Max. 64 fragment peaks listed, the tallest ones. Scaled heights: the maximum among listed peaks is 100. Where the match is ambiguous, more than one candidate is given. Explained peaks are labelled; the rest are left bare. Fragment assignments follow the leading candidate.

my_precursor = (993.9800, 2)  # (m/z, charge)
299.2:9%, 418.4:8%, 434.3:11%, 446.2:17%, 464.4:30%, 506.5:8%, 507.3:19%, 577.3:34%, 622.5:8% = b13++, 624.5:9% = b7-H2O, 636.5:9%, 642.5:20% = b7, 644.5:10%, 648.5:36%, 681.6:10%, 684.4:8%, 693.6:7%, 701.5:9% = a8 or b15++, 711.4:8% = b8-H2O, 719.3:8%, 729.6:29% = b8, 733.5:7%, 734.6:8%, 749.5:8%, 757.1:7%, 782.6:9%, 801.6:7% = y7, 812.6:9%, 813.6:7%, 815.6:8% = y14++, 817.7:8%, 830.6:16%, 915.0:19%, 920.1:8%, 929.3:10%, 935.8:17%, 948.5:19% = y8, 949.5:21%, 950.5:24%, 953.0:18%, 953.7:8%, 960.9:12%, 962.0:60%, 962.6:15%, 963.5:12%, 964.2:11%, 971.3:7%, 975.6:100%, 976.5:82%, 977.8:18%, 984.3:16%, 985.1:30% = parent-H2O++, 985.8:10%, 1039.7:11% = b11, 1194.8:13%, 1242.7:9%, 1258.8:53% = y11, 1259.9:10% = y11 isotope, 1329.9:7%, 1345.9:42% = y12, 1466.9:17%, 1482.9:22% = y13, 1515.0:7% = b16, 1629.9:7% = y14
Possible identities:
#1 SAGAAFHSPNVM[Oxidation]GTGIYYK (99%)
PTMs: oxidation on M12 | Elemental formula: C89H131N23O27S | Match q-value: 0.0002 | Observed mass: 1985.945 Da

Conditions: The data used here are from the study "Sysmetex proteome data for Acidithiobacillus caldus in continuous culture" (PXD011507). Taxon: Acidithiobacillus caldus. Proteins were cut into peptides with trypsin. Instrument: LTQ Orbitrap Elite; fragmentation: CID. Fragments were measured at unit resolution, so match them within 0.5 m/z.